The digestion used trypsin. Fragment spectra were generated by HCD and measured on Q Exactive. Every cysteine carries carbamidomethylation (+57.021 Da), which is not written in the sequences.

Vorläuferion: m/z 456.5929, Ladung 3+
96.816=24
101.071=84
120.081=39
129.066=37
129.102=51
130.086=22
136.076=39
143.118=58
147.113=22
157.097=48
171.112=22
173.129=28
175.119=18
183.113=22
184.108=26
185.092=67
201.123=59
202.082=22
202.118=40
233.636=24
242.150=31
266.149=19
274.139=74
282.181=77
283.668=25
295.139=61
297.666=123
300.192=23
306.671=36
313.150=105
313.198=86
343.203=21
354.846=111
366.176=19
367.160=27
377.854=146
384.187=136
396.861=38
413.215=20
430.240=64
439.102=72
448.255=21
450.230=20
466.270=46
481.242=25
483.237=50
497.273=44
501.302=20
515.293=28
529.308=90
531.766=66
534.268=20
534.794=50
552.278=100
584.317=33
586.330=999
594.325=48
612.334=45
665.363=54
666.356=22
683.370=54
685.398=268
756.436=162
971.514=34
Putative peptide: ISVPSQAVGVRPSA 99%
PTMs: none
Neutral mass: 1366.757 Da
Termini: one end was not made by the enzyme
Order not shown by the fragments: I1-S2, P4-Q6, P12-A14
Marked peaks:
274.14	y3
430.24	y4
529.31	y5
586.33	y6
685.40	y7
343.20	y7++
756.44	y8
534.79	y11++
201.12	b2
300.19	b3
612.33	b6
683.37	b7
413.22	y4-NH3
183.11	b2-H2O
282.18	b3-H2O
466.27	b5-H2O
594.33	b6-H2O
665.36	b7-H2O
173.13	a2
129.10	int. VG-CO
143.12	int. AV-CO
157.10	int. VG
171.11	int. AV
185.09	int. PS
295.14	int. PSQ-H2O
313.15	int. PSQ
313.20	int. GVR
384.19	int. PSQA
101.07	imm(Q)